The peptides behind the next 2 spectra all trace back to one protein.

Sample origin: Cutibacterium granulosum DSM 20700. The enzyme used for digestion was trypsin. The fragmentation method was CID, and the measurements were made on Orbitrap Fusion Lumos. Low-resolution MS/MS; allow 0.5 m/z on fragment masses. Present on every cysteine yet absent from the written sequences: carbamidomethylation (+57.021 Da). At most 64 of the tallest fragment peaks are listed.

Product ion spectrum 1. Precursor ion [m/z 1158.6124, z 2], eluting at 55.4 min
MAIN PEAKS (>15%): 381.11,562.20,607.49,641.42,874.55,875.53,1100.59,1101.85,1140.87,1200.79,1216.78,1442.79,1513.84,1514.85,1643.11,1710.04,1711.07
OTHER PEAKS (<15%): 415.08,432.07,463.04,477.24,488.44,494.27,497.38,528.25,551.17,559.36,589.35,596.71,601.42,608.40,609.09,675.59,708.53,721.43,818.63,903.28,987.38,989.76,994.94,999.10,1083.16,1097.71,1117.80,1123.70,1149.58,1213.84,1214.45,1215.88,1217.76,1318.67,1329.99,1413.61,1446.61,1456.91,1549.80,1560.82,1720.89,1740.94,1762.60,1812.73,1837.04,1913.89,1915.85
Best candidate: VYEAIVKGENIPEPGIPESFK
Confidence: near certain
Fragment ions: 381.11 y3, 463.04 b4, 551.17 y10++, 559.36 b5-NH3, 589.35 y5-H2O, 607.49 y5 or y11++, 609.09 b11++, 675.59 b6, 874.55 y8, 875.53 y8 isotope, 989.76 b9, 1100.59 y10, 1149.58 precursor-H2O++, 1213.84 y11, 1216.78 b11, 1217.76 b11 isotope, 1442.79 b13, 1456.91 y13, 1513.84 y14, 1514.85 y14 isotope, 1710.04 b16, 1711.07 b16 isotope, 1740.94 y16, 1837.04 y17-NH3

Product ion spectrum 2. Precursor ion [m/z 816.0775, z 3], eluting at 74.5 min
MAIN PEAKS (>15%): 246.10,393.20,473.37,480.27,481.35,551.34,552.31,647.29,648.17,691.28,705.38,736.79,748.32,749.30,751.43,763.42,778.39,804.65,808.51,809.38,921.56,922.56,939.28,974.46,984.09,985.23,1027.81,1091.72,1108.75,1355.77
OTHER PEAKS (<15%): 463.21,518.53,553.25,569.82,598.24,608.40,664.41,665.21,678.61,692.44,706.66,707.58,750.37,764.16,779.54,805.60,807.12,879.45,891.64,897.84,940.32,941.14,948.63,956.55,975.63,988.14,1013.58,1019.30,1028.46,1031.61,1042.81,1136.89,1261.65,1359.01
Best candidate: M[Oxidation]CPIETPEGPNIGLIGSLASFAR
Confidence: near certain
Fragment ions: 246.10 y2, 393.20 y3, 480.27 y4, 481.35 y4 isotope, 551.34 y5, 552.31 y5 isotope, 647.29 b5, 648.17 b5 isotope, 664.41 y6, 678.61 b12++, 748.32 b6, 749.30 b6 isotope, 751.43 y7, 763.42 b14++, 808.51 y8, 809.38 y8 isotope, 921.56 y9, 948.63 b18++, 974.46 b8, 975.63 b8 isotope, 984.09 b19++, 1027.81 b20++, 1091.72 y11, 1136.89 b22++, 1355.77 b12

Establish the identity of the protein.
DNA-directed RNA polymerase subunit beta (rpoB, U1GE03).

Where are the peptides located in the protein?
MCPIETPEGPNIGLIGSLASFAR (469-491), VYEAIVKGENIPEPGIPESFK (1088-1108).

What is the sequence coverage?
That is 44 of 1160 residues, so 4%.